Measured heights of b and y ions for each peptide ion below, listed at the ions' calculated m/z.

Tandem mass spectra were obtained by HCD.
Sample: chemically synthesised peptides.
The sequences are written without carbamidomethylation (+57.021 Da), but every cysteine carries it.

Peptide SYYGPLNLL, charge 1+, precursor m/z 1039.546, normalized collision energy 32
251.103 38 b2+
359.229 22 y3+
414.166 21 b3+
471.187 18 b4+
569.366 100 y5+
626.387 46 y6+
681.324 34 b6+
789.451 17 y7+
795.367 16 b7+
908.451 43 b8+

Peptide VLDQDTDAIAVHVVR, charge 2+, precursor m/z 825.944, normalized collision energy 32
175.119 40 y1+
213.160 33 b2+
274.187 19 y2+
328.187 19 b3+
373.256 21 y3+
510.315 70 y4+
540.812 3 y10++
571.272 5 b5+
609.383 31 y5+
662.354 8 y12++
680.420 100 y6+
719.868 12 y13++
787.347 4 b7+
793.504 41 y7+
864.541 51 y8+
979.568 43 y9+
1080.616 47 y10+
1195.643 53 y11+
1278.632 4 b12+
1323.702 13 y12+
1438.729 28 y13+

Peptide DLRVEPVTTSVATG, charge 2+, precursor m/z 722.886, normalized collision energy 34
177.087 43 y2+
248.124 13 y3+
385.219 5 b3+
405.229 23 b7++
455.753 80 b8++
484.288 3 b4+
506.277 3 b9++
549.793 4 b10++
613.330 53 b5+
685.370 4 b13++
710.383 8 b6+
809.452 100 b7+
910.499 29 b8+
1011.547 17 b9+
1098.579 55 b10+
1197.647 28 b11+
1268.684 20 b12+

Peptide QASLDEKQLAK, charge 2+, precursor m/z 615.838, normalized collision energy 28
147.113 37 y1+
200.103 45 b2+
218.150 40 y2+
287.135 5 b3+
331.234 17 y3+
358.719 5 y6++
459.293 20 y4+
472.774 12 y8++
515.246 3 b5+
516.290 45 y9++
542.785 4 b10++
551.809 33 y10++
587.388 22 y5+
716.430 41 y6+
831.457 70 y7+
944.541 29 y8+
1013.526 4 b9+
1031.573 100 y9+
1084.563 9 b10+
1102.610 15 y10+

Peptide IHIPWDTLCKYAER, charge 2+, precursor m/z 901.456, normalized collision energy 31
175.119 3 y1+
251.150 84 b2+
364.234 72 b3+
375.199 1 y3+
538.262 2 y4+
666.357 2 y5+
671.316 3 y10++
719.843 29 y11++
776.385 15 y12++
826.388 3 y6+
844.914 3 y13++
939.472 2 y7+
1040.519 9 y8+
1155.546 5 y9+
1341.626 4 y10+
1438.678 100 y11+
1551.762 9 y12+

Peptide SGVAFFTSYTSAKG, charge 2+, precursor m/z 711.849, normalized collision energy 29
145.061 7 b2+
204.134 12 y2+
244.129 100 b3+
275.171 6 y3+
315.166 49 b4+
362.203 16 y4+
462.235 18 b5+
463.251 19 y5+
554.769 1 y10++
609.303 5 b6+
626.314 12 y6+
710.351 2 b7+
713.346 26 y7+
797.383 1 b8+
814.394 58 y8+
961.463 89 y9+
1108.531 66 y10+
1179.568 51 y11+
1278.636 1 y12+

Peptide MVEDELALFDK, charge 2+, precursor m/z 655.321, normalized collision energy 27
147.113 3 y1+
231.116 52 b2+
262.140 8 y2+
360.159 8 b3+
409.208 15 y3+
475.186 4 b4+
522.292 13 y4+
589.801 4 y10++
593.329 17 y5+
604.228 3 b5+
706.413 12 y6+
717.312 2 b6+
788.349 2 b7+
835.456 10 y7+
950.483 28 y8+
1079.526 100 y9+
1178.594 16 y10+

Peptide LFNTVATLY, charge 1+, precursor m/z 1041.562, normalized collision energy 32
261.160 7 b2+
295.165 10 y2+
375.203 87 b3+
575.319 100 b5+
646.356 29 b6+
747.404 26 b7+
860.488 12 b8+

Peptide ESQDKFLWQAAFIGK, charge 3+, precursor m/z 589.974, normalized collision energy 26
147.113 4 y1+
204.134 17 y2+
217.082 5 b2+
268.166 1 y5++
303.684 2 y6++
317.218 11 y3+
367.713 7 y7++
460.753 19 y8++
464.287 16 y4+
517.751 4 b8++
535.324 38 y5+
581.780 4 b9++
588.262 1 b5+
606.361 100 y6+
617.299 3 b10++
652.817 2 b11++
654.877 6 y11++
712.390 20 y12++
734.420 57 y7+
735.331 6 b6+
776.420 12 y13++
782.893 2 b13++
819.936 6 y14++
848.415 17 b7+
920.499 17 y8+
1033.583 1 y9+
1034.494 6 b8+

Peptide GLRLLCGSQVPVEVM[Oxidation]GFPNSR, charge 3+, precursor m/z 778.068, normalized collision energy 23
175.119 1 y1+
262.151 2 y2+
327.214 2 b3+
376.194 1 y3+
385.721 2 b7++
412.690 3 y7++
429.237 4 b8++
462.224 7 y8++
473.247 40 y4+
493.266 24 b9++
526.745 2 y9++
542.800 28 b10++
553.382 5 b5+
591.327 7 b11++
620.315 6 y5+
624.806 100 y11++
640.861 4 b12++
674.340 7 y12++
677.337 26 y6+
705.382 9 b13++
713.413 5 b6+
754.916 5 b14++
770.434 3 b7+
824.372 21 y7+
828.434 4 b15++
856.945 3 b16++
857.466 6 b8+
923.440 13 y8+
930.479 5 b17++
985.525 26 b9+
1052.483 13 y9+
1084.593 61 b10+
1151.551 4 y10+
1248.604 58 y11+
1280.714 4 b12+
1347.673 1 y12+
1409.757 4 b13+
1508.825 1 b14+

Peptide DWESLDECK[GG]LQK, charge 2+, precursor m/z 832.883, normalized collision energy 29
147.113 17 y1+
275.171 13 y2+
302.114 100 b2+
388.255 15 y3+
431.156 33 b3+
517.750 3 y7++
518.188 18 b4+
574.292 2 y8++
617.808 5 y9++
630.393 12 y4+
631.272 4 b5+
682.330 9 y10++
746.299 2 b6+
775.369 3 y11++
790.424 26 y5+
875.342 2 b7+
919.467 31 y6+
1034.494 77 y7+
1147.578 32 y8+
1234.610 61 y9+
1277.510 2 b9+
1363.652 24 y10+
1390.594 1 b10+

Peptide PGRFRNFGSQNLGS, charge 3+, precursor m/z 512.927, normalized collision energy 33
106.050 10 y1+
163.071 9 y2+
466.746 2 b8++
510.262 7 b9++
574.291 29 b10++
631.313 100 b11++
687.855 9 b12++
716.366 10 b13++